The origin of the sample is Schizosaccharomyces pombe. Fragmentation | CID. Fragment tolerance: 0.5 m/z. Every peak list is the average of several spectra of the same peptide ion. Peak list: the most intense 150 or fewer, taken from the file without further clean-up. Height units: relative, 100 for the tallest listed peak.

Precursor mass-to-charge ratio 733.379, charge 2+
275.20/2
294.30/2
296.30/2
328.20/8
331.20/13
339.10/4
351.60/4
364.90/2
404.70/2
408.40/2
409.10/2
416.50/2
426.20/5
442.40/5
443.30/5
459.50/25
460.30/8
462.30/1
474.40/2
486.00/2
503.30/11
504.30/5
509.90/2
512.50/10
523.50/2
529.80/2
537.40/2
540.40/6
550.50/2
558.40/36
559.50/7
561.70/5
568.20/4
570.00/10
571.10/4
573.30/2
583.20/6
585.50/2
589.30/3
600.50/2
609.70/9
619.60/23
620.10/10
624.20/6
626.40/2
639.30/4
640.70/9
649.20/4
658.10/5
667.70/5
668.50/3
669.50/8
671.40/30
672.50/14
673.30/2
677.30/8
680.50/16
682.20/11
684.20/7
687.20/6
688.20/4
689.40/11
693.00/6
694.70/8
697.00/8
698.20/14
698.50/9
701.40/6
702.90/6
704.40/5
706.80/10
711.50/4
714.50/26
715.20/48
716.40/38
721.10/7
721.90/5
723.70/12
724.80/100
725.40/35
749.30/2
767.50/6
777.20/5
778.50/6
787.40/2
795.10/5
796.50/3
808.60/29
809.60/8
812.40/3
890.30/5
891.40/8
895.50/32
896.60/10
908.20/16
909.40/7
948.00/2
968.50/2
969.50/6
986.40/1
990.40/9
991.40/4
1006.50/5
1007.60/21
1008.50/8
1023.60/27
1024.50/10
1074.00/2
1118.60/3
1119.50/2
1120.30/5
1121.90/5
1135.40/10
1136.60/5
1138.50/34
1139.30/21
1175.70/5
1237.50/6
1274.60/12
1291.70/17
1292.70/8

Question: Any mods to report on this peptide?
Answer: None.

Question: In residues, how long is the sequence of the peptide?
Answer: 13 residues long.

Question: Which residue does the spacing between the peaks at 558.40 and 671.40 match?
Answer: The match is leucine or isoleucine (L/I): gap 113.00, residue mass 113.08.

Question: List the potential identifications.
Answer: NNVDQSHLVQGVR (99%)

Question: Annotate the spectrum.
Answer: 328.20 -> b3; 331.20 -> y3; 426.20 -> b4-NH3; 503.30 -> y9-H2O++; 512.50 -> y9++; 540.40 -> y5-H2O; 558.40 -> y5; 559.50 -> y5 isotope; 570.00 -> y10++; 619.60 -> y11++; 671.40 -> y6; 672.50 -> y6 isotope; 724.80 -> parent-H2O++; 808.60 -> y7; 809.60 -> y7 isotope; 891.40 -> b8-NH3; 895.50 -> y8; 896.60 -> y8 isotope; 990.40 -> b9-NH3; 991.40 -> b9-NH3 isotope; 1007.60 -> b9; 1008.50 -> b9 isotope; 1023.60 -> y9; 1024.50 -> y9 isotope; 1118.60 -> b10-NH3; 1119.50 -> b10-NH3 isotope; 1138.50 -> y10; 1139.30 -> y10 isotope; 1274.60 -> b12-NH3; 1291.70 -> b12; 1292.70 -> b12 isotope

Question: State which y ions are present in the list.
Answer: y3, y5, y6, y7, y8, y9, y10 and y11.